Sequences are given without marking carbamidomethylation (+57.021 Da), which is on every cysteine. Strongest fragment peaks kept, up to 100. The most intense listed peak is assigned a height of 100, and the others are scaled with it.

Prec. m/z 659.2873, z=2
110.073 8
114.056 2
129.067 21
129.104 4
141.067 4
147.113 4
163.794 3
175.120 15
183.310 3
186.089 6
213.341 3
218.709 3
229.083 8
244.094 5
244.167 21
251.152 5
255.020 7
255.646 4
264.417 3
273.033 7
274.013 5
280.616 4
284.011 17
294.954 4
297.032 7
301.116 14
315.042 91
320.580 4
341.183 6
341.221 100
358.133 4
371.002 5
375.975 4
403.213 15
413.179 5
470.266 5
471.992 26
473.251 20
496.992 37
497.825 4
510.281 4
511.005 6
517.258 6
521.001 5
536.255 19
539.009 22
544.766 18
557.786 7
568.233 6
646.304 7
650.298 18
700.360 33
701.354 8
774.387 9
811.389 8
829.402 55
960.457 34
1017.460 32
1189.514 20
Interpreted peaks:
b2: 129.067
y1-H2O: 129.104
y1: 147.113
b3: 186.089
internal-AGD: 244.094
y2: 244.167
b4: 301.116
y3: 341.221
b5: 358.133
y4: 470.266
parent-H2O++: 650.298
y6: 700.360
y7-H2O: 811.389
y7: 829.402
y8: 960.457
y9: 1017.460
y11: 1189.514
Likeliest peptide: GAGDGMETEEPPK (prob. 0.99)
Calculated mass: 1316.5554 Da; Precursor mass error: +3.5 ppm; Share of listed intensity explained: 46%; Bond coverage: 10 of 12; Precursor neutral mass: 1316.560 Da; Order not fixed by the main ion series: G1-A2, T8-E9

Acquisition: Source species: Homo sapiens. Digested with trypsin. The data were collected using HCD fragmentation.